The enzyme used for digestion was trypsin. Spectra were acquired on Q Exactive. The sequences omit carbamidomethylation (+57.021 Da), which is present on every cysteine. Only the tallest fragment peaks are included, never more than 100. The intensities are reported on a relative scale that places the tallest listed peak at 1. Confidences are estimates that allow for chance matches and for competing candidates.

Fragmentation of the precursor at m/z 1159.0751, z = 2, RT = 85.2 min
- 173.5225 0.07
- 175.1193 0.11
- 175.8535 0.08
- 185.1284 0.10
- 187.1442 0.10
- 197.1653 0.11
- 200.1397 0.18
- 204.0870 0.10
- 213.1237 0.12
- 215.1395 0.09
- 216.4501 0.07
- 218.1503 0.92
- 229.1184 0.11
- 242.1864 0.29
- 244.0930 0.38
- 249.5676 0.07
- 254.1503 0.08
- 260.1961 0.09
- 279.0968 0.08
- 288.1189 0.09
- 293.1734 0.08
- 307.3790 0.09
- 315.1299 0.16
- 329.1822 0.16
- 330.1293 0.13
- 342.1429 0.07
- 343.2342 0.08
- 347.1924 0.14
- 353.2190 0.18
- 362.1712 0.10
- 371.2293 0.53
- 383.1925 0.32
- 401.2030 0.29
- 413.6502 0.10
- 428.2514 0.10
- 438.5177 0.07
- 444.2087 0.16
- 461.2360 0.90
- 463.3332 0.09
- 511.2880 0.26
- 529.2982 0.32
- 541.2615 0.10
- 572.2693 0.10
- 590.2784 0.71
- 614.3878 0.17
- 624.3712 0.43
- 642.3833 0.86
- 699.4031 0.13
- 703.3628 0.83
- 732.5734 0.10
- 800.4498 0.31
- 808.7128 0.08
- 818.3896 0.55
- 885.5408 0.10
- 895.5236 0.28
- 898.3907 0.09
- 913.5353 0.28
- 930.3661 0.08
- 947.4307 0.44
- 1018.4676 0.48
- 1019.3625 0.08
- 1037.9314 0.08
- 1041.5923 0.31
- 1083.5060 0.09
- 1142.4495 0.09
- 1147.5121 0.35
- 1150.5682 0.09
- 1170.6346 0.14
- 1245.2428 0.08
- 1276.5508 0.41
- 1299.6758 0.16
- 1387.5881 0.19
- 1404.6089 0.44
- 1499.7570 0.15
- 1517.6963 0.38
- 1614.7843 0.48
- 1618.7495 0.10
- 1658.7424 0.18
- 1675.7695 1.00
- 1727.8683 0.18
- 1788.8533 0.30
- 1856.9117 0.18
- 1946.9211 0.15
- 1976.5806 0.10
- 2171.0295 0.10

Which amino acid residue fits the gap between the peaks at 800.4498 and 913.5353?
Observed 113.0855, residue mass 113.0841, matched to leucine or isoleucine (L/I).

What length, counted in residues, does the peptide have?
Length: 21 residues.

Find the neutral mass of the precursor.
It is 2316.136 Da, since (m/z − 1.00728) × 2 gives that value.

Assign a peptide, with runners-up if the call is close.
1. KLEGTIGTLQEEAEDLENEAK (99%)

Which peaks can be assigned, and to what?
218.1503 -> y2; 347.1924 -> y3; 461.2360 -> y4; 590.2784 -> y5; 703.3628 -> y6; 818.3896 -> y7; 947.4307 -> y8; 1018.4676 -> y9; 1147.5121 -> y10; 1276.5508 -> y11; 1404.6089 -> y12; 1517.6963 -> y13; 1618.7495 -> y14; 1675.7695 -> y15; 1788.8533 -> y16; 1946.9211 -> y18; 242.1864 -> b2; 371.2293 -> b3; 428.2514 -> b4; 529.2982 -> b5; 642.3833 -> b6; 699.4031 -> b7; 800.4498 -> b8; 913.5353 -> b9; 1041.5923 -> b10; 1170.6346 -> b11; 1299.6758 -> b12; 1499.7570 -> b14; 1614.7843 -> b15; 1727.8683 -> b16; 1856.9117 -> b17; 2171.0295 -> b20; 200.1397 -> y2-H2O; 329.1822 -> y3-H2O; 444.2087 -> y4-NH3; 572.2693 -> y5-H2O; 1387.5881 -> y12-NH3; 1658.7424 -> y15-NH3; 353.2190 -> b3-H2O; 511.2880 -> b5-H2O; 624.3712 -> b6-H2O; 895.5236 -> b9-H2O; 343.2342 -> a3; 614.3878 -> a6; 885.5408 -> a9; 1150.5682 -> prec-NH3++; 187.1442 -> TI-CO internal; 215.1395 -> TI internal; 229.1184 -> DL internal; 244.0930 -> EN internal; 288.1189 -> EGT internal; 315.1299 -> NEA internal; 330.1293 -> EEA internal; 401.2030 -> LEGT internal